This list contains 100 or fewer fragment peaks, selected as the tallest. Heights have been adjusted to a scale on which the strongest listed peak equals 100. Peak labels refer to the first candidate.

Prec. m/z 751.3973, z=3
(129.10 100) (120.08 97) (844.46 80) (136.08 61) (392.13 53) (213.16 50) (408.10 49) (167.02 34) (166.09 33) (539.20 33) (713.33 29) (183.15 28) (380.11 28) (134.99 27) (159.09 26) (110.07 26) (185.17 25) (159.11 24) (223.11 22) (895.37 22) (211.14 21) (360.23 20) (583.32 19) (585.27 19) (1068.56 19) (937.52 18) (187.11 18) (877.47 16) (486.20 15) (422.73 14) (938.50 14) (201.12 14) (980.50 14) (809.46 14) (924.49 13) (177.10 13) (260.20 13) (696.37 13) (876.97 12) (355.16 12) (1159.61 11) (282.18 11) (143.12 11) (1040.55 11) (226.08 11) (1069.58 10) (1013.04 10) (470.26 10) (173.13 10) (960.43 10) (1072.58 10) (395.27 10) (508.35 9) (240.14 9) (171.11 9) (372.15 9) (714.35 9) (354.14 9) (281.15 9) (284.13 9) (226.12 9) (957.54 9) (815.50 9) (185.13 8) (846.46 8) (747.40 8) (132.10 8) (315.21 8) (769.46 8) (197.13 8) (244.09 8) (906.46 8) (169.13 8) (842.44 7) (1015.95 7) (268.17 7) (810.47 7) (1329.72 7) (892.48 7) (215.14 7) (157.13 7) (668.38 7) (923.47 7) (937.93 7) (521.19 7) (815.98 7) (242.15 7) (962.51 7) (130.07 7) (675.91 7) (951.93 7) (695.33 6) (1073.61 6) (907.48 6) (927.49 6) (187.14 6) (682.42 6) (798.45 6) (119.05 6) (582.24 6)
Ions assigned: 132.10 [y1]; 260.20 [y2]; 747.40 [y7]; 844.46 [y8]; 422.73 [y8^2+]; 957.54 [y9]; 1072.58 [y10]; 1159.61 [y11]; 1329.72 [y13]; 892.48 [y17^2+]; 244.09 [b2]; 372.15 [b3]; 713.33 [b6]; 923.47 [b8]; 980.50 [b9]; 226.08 [b2-H2O]; 354.14 [b3-H2O]; 582.24 [b5-H2O]; 695.33 [b6-H2O]
Sequence: ENQPMLPIGLSDIPGEAMVKL
P(correct): 0.99
Modified residues: none | Backbone bonds with an ion: 13 of 20 | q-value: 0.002 | Protein's organism: Homo sapiens | Neutral mass: 2251.170 Da | Order not fixed by the main ion series: E1-N2, M5-L6, P7-I8, G15-V19

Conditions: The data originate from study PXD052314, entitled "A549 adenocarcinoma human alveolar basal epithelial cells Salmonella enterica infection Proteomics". Species in the dataset: Escherichia coli and Homo sapiens. Enzyme field: none; sample not digested. Run on Orbitrap Exploris 480, fragmented with HCD.